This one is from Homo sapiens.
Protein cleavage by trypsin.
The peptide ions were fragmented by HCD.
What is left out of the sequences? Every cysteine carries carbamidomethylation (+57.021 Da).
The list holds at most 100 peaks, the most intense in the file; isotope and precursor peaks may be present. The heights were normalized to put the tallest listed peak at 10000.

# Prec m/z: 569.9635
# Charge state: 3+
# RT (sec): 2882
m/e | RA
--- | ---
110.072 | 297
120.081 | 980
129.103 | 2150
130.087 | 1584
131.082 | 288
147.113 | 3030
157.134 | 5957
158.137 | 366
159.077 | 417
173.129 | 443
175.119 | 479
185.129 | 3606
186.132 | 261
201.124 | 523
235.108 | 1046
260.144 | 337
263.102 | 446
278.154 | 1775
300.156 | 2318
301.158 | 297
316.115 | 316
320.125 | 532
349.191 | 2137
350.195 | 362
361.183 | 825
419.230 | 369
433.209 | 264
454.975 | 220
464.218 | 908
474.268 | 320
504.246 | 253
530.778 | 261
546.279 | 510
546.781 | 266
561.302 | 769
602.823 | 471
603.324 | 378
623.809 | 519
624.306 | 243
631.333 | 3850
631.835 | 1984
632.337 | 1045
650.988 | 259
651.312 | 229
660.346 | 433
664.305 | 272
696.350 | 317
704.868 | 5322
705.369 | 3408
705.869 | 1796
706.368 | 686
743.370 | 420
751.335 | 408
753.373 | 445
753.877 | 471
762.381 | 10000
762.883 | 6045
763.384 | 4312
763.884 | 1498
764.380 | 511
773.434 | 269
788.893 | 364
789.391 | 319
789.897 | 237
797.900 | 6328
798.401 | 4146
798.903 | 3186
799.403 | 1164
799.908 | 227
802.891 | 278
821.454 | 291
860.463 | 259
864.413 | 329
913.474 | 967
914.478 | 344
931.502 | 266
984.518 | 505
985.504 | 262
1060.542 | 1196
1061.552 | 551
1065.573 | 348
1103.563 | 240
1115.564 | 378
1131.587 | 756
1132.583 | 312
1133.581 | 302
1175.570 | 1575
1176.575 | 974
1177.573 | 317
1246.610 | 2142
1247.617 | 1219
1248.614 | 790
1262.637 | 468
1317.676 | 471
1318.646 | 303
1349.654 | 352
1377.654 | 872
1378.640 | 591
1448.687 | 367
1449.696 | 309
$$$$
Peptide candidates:
1) IADFGLARVFSPDGSR, confident, 99%
Mods: none; Formula: C76H118N22O23; Precursor mass error: -3.1 ppm; Bonds covered: 8 of 15; From protein: Cyclin-dependent kinase 20 (CDK20, Q8IZL9); Location: 143-158; Order not shown by the fragments: A7-R8, V9-S15
Peaks accounted for: 762.38 (y14^2) | 797.90 (y15^2) | 762.88 (y14^2+i) | 157.13 (a2) | 704.87 (y13^2) | 763.38 (y14^2+2i) | 798.40 (y15^2+i) | 631.33 (y12^2) | 185.13 (b2) | 705.37 (y13^2+i) | 798.90 (y15^2+2i) | 300.16 (b3) | 631.84 (y12^2+i) | 705.87 (y13^2+2i) | 763.88 (y14^2+3i) | 799.40 (y15^2+3i) | 235.11 (int(FS)) | 632.34 (y12^2+2i) | 120.08 (Imm-F) | 706.37 (y13^2+3i) | 320.13 (int(DFG)) | 546.28 (y10^2) | 175.12 (y1) | 753.88 (y14-NH3^2) | 602.82 (y11^2) | 263.10 (int(DF)) | 753.37 (y14-H2O^2) | 603.32 (y11^2+i) | 158.14 (a2+i) | 788.89 (y15-H2O^2) | 864.41 (y8) | 789.39 (y15-H2O^2+i) | 696.35 (y13-NH3^2) | 301.16 (b3+i) | 546.78 (y10^2+i) | 433.21 (int(DFGL)) | 186.13 (b2+i) | 504.25 (b5) | 789.90 (y15-H2O^2+2i)